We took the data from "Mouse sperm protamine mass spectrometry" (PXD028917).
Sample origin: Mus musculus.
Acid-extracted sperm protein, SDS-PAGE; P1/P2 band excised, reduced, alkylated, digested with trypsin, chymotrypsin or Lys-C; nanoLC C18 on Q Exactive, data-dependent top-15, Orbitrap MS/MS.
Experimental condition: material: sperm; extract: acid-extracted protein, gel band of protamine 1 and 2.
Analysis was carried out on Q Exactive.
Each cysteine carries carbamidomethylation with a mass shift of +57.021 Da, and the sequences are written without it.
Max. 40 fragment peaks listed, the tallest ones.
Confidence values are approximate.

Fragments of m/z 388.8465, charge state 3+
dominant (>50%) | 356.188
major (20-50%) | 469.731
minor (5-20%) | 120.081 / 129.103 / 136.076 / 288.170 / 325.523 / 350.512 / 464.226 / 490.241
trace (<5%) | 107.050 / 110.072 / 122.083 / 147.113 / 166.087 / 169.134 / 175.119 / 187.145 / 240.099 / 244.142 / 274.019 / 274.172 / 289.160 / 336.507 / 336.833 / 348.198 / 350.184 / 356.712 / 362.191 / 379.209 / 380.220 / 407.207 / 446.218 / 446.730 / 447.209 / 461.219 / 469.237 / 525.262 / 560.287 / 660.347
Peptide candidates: {"QHPPLSYS[Phospho]R": "95%"}
Modifications: phosphorylation on S8
Error: +4.5 ppm
Share of listed intensity explained: 54%
Cleavages seen: 2 of 8
Neutral mass: 1163.518 Da
Residues whose order the peaks leave open: Q1-S6, Y7-S8
Peak labels: 175.119 (y1); 660.347 (b6); 244.142 (y2-H3PO4); 407.207 (y3-H3PO4); 469.731 (y8-H3PO4++); 446.730 (b8-H3PO4++); 356.188 (precursor-H3PO4+++); 110.072 (Imm-H); 136.076 (Imm-Y)